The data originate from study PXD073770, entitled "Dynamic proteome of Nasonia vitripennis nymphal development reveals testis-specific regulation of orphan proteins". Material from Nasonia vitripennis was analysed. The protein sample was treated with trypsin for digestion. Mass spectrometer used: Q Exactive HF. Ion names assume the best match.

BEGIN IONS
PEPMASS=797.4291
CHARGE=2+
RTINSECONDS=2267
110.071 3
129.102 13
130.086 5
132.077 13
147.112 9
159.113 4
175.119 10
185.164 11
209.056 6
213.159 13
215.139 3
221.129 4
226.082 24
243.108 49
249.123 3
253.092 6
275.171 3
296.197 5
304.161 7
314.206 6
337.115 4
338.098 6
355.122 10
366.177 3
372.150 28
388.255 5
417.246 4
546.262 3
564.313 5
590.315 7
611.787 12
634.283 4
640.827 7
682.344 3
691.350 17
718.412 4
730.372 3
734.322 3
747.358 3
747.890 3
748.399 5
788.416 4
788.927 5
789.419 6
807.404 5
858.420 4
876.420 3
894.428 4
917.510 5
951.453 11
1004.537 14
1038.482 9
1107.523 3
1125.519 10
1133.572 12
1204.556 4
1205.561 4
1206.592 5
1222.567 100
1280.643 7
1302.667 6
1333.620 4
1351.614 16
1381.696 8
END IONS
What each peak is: 129.102 (y1-H2O+), 130.086 (y1-NH3+), 147.112 (y1+), 185.164 (a2+), 213.159 (b2+), 275.171 (y2+), 296.197 (b3-H2O+), 314.206 (b3+), 388.255 (y3+), 590.315 (b5+), 640.827 (y11++), 682.344 (y12-H2O++), 691.350 (y12++), 718.412 (y6+), 730.372 (b7-H2O+), 747.890 (y13++), 788.416 (parent-H2O++), 917.510 (y8+), 1004.537 (b9+), 1133.572 (y10+), 1206.592 (b11+), 1280.643 (y11+), 1302.667 (b12-NH3+), 1381.696 (y12+)
ID: VLTFESAQKSDLQK
Assignment confidence: secure, 99%
Lower-ranked matches: nothing close
Modified residues: none
Calculated monoisotopic mass: 1592.8410 Da
Error: +1.7 ppm
Cleavages seen: 11 of 13
Protein: Transaldolase (100115508, A0A7M7H4K4)
Species: Nasonia vitripennis
Probable second peptide in the scan: NQEPSSGSNEFLER, charge 2, m/z 797.36; its peaks: 175.119 (y1+), 243.108 (b2+), 304.161 (y2+), 372.150 (b3+), 417.246 (y3+), 564.313 (y4+), 894.428 (y7+), 951.453 (y8+), 1038.482 (y9+), 1125.519 (y10+), 1222.567 (y11+), 1351.614 (y12+)